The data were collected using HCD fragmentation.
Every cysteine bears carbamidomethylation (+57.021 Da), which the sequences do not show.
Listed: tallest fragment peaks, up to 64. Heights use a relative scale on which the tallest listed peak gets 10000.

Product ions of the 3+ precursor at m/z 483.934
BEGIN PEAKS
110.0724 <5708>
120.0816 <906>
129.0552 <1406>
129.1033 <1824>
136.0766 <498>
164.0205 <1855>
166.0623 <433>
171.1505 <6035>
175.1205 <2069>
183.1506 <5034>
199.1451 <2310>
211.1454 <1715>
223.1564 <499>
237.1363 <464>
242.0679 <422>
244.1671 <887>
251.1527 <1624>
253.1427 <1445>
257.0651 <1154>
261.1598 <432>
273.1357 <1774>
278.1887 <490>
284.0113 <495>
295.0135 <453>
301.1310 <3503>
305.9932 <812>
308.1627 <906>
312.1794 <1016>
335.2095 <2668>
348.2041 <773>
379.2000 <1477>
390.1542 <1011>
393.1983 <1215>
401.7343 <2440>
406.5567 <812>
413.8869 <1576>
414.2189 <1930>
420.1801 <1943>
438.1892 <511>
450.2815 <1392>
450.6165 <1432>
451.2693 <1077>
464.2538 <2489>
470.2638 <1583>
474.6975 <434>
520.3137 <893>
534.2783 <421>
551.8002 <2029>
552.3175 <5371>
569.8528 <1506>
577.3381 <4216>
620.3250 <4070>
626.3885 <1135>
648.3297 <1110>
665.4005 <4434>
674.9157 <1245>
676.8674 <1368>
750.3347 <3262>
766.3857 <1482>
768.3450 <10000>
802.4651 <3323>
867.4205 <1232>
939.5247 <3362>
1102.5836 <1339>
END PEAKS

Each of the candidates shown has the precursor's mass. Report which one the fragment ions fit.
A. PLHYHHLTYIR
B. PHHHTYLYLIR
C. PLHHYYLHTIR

Option A, PLHYHHLTYIR.

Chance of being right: 99%
Fragment annotation: y1 at 175.1205, y3 at 451.2693, y4 at 552.3175, y5 at 665.4005, y6 at 802.4651, y6^2 at 401.7343, y7 at 939.5247, y7^2 at 470.2638, y8 at 1102.5836, y8^2 at 551.8002, y9^2 at 620.3250, y9^3 at 413.8869, y10^2 at 676.8674, b2 at 211.1454, b3 at 348.2041, b5 at 648.3297, b6^2 at 393.1983, a2 at 183.1506, int(LHY) at 414.2189, int(HYH) at 438.1892, H immonium at 110.0724, Y immonium at 136.0766